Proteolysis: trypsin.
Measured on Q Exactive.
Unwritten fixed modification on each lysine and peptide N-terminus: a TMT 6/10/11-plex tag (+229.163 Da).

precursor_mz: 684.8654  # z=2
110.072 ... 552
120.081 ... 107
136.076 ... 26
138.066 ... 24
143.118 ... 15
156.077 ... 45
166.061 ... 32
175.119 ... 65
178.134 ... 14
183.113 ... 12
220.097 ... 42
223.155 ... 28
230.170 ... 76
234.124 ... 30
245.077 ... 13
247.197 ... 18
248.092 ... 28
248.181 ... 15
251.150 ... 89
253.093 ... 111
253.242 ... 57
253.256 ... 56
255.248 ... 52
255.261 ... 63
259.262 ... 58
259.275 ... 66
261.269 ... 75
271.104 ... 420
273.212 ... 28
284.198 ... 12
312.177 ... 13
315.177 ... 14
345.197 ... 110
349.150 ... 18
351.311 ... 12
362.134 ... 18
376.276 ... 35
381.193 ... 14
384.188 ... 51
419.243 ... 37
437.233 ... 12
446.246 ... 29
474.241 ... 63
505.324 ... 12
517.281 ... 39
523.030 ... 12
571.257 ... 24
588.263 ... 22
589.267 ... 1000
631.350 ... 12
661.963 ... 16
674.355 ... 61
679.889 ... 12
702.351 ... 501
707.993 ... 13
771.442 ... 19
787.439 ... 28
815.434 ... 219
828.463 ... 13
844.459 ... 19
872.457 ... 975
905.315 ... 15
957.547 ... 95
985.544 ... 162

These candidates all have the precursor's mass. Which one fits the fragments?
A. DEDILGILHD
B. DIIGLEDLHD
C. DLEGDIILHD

Pick A, DEDILGILHD.

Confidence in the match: 99%
Matched peaks: immonium H = 110.072, internal-LH-CO = 223.155, tag ion = 230.170, internal-ED = 245.077, internal-LH = 251.150, y2-H2O = 253.093, y2 = 271.104, internal-ILG = 284.198, b1 = 345.197, y3 = 384.188, a2 = 446.246, b2 = 474.241, b3-H2O = 571.257, b3 = 589.267, a4 = 674.355, b4 = 702.351, a5 = 787.439, b5 = 815.434, a6 = 844.459, b6 = 872.457, a7 = 957.547, b7 = 985.544